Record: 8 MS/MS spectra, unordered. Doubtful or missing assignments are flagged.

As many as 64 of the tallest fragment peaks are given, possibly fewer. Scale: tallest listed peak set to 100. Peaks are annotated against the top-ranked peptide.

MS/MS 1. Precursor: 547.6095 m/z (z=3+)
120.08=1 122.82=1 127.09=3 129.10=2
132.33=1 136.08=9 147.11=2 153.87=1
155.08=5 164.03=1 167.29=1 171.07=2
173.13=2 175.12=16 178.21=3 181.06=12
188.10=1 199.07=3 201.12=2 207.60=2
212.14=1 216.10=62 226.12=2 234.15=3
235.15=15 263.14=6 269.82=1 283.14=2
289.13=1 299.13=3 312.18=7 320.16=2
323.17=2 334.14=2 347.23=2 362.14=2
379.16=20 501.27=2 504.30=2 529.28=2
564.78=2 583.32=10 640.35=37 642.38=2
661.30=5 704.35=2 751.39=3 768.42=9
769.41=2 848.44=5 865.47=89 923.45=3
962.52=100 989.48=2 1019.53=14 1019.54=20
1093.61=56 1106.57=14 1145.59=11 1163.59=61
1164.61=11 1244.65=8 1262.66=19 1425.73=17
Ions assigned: y1 at 175.12, y2 at 312.18, y6 at 640.35, y7 at 768.42, y8 at 865.47, y9 at 962.52, y10 at 1019.54, y11 at 1106.57, y12 at 1163.59, y13 at 1262.66, y14 at 1425.73, b2 at 216.10, b3 at 379.16, y7-NH3 at 751.39, y8-NH3 at 848.44, y10-H2O²⁺ at 501.27, y12-H2O at 1145.59, y13-H2O at 1244.65, y14-H2O²⁺ at 704.35, b2-NH3 at 199.07, b3-NH3 at 362.14, b7-H2O at 661.30, a2 at 188.10, internal-GP-CO at 127.09, internal-GP at 155.08, internal-PQ at 226.12, internal-YV-CO at 235.15, internal-YV at 263.14, internal-PQG at 283.14, internal-GSGP at 299.13, internal-YVG at 320.16, internal-PPQ at 323.17, imm(Y) at 136.08
Candidate: SQYVGSGPPQGTGLHR
Certainty: 99%
Competing matches: n/a
Monoisotopic mass: 1639.8067 Da; Termini: one end was not made by the enzyme

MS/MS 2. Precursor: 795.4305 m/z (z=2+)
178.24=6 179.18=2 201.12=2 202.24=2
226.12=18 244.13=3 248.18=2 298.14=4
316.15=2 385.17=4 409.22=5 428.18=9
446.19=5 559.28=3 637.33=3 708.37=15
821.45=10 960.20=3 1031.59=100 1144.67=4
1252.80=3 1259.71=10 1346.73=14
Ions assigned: y3 at 409.22, y5 at 637.33, y6 at 708.37, y7 at 821.45, y9 at 1031.59, y10 at 1144.67, y11 at 1259.71, y12 at 1346.73, b2 at 244.13, b4 at 446.19, b5 at 559.28, b2-H2O at 226.12, b4-H2O at 428.18, internal-IS at 201.12, internal-ISD-H2O at 298.14, internal-ISD at 316.15
Candidate: (carb)-SISDLPLIAIDSFR
Certainty: 85%
Competing matches: n/a
Monoisotopic mass: 1588.8461 Da

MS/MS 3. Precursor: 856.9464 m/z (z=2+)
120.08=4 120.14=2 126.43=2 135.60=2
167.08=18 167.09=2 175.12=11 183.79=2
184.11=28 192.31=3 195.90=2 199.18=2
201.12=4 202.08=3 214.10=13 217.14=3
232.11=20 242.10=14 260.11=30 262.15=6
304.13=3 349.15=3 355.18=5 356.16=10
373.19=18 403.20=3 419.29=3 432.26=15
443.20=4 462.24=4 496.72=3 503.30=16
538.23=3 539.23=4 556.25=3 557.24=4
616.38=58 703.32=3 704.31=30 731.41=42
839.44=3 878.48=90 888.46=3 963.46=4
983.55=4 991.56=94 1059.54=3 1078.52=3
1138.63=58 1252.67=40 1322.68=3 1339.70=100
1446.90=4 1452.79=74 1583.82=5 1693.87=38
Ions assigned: y1 at 175.12, y2 at 262.15, y4 at 432.26, y5 at 503.30, y6 at 616.38, y7 at 731.41, y8 at 878.48, y9 at 991.56, y10 at 1138.63, y11 at 1252.67, y12 at 1339.70, y13 at 1452.79, y14 at 1583.82, b2 at 260.11, b3 at 373.19, y12-NH3 at 1322.68, b2-H2O at 242.10, b3-H2O at 355.18, b3-NH3 at 356.16, b4-NH3 at 443.20, b5-H2O at 556.25, b5-NH3 at 557.24, b6-H2O at 703.32, b6-NH3 at 704.31, a2 at 232.11, internal-LS at 201.12, internal-SN at 202.08, internal-SNF at 349.15, imm(F) at 120.08
Candidate: QMLSNFLFDIAGLSR with an M+1 precursor
Certainty: 99%
Competing matches: n/a
Monoisotopic mass: 1710.8763 Da

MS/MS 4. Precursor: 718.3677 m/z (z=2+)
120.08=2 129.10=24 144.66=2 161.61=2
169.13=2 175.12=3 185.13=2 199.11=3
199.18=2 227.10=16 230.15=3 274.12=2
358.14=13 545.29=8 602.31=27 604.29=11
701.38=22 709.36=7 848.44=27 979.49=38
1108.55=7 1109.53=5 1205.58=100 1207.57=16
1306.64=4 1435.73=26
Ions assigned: y1 at 175.12, y5 at 545.29, y6 at 602.31, y7 at 701.38, y8 at 848.44, y9 at 979.49, y10 at 1108.55, y11 at 1205.58, y12 at 1306.64, b2 at 230.15, precursor-NH3²⁺ at 709.36, internal-TP at 199.11, internal-PE at 227.10, internal-AAM at 274.12, internal-PEM at 358.14, imm(F) at 120.08
Candidate: KTPEMFVGPAAMR with an M+1 precursor
Certainty: 99%
Competing matches: n/a
Monoisotopic mass: 1433.7159 Da

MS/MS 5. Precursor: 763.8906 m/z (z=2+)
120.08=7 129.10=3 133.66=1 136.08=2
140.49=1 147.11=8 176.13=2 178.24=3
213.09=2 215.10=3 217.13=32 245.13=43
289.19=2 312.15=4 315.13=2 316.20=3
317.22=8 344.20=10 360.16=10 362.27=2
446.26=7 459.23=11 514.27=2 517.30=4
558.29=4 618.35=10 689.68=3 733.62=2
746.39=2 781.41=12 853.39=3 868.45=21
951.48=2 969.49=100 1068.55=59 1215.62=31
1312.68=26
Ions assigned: y1 at 147.11, y3 at 317.22, y4 at 446.26, y5 at 517.30, y6 at 618.35, y7 at 781.41, y8 at 868.45, y9 at 969.49, y10 at 1068.55, y11 at 1215.62, y12 at 1312.68, b2 at 215.10, b3 at 312.15, b4 at 459.23, b5 at 558.29, y1-H2O at 129.10, y9-H2O at 951.48, internal-DP at 213.09, internal-PF-CO at 217.13, internal-PF at 245.13, internal-PFV at 344.20, internal-DPF at 360.16, imm(F) at 120.08, imm(Y) at 136.08
Candidate: VDPFVTSYTAEGLK
Certainty: 99%
Competing matches: n/a
Monoisotopic mass: 1525.7664 Da

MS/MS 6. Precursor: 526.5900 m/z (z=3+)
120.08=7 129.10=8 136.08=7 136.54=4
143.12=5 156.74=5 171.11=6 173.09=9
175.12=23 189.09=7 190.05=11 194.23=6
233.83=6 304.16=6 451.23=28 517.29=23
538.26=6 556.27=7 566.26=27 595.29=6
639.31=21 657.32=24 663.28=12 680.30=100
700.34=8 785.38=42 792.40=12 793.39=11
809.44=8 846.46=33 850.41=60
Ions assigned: y1 at 175.12, y2 at 304.16, y3 at 451.23, y4 at 566.26, y5 at 680.30, y6 at 793.39, y7 at 850.41, b5 at 556.27, b6 at 657.32, b8 at 785.38, y5-NH3 at 663.28, b5-H2O at 538.26, b6-H2O at 639.31, internal-GL-CO at 143.12, internal-GL at 171.11, internal-TA at 173.09, imm(F) at 120.08
Candidate: KNPTN(deam)TAGLNDFER
Certainty: 55%
Competing matches: KN(deam)PTNTAGLNDFER (40%)
Species: Spodoptera frugiperda

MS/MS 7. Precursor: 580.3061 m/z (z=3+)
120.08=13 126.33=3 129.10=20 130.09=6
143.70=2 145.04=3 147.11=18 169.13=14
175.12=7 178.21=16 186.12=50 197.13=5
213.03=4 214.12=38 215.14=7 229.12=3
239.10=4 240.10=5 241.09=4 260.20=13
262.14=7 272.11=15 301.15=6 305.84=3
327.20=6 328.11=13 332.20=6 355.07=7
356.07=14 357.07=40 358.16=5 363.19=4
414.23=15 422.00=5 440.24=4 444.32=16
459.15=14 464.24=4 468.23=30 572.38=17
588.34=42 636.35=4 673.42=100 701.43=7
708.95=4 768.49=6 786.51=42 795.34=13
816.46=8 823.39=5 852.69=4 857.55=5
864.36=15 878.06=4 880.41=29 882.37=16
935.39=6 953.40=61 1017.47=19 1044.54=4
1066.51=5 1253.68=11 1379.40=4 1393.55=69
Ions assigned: y1 at 147.11, y2 at 260.20, y4 at 444.32, y5 at 572.38, y6 at 673.42, y7 at 786.51, y8 at 857.55, y12²⁺ at 636.35, b2 at 272.11, b4 at 468.23, b7 at 795.34, b8 at 882.37, b9 at 953.40, b10 at 1066.51, y1-H2O at 129.10, y1-NH3 at 130.09, y7-H2O at 768.49, y12-H2O at 1253.68, b8-H2O at 864.36, b9-H2O at 935.39, a4 at 440.24, internal-PV-CO at 169.13, internal-PV at 197.13, internal-LT at 215.14, internal-TQA at 301.15, internal-PDD at 328.11, internal-ALTQ at 414.23
Candidate: C(pyrocam)KPVPDDSALTQALLK
Certainty: 75%
Competing matches: n/a

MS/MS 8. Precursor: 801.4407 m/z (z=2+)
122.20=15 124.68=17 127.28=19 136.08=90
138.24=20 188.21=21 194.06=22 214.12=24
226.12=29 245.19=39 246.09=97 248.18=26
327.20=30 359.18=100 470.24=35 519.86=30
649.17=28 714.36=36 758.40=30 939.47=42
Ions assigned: y2 at 245.19, b2 at 246.09, b3 at 359.18, b6 at 714.36, b8 at 939.47, internal-PQ at 226.12, imm(Y) at 136.08
Candidate: NMLLQNPQLAYALL
Certainty: 90%
Competing matches: n/a
Monoisotopic mass: 1600.8647 Da; Species: Trichoplusia ni; Termini: one end was not made by the enzyme

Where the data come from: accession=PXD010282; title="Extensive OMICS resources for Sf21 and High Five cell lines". Species in the dataset: Spodoptera frugiperda and Trichoplusia ni. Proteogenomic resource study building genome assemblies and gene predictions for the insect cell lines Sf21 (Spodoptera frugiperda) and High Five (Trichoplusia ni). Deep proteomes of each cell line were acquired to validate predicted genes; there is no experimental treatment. Proteins were proteolysed with trypsin. Note that fragments of known charge are reported as if singly charged.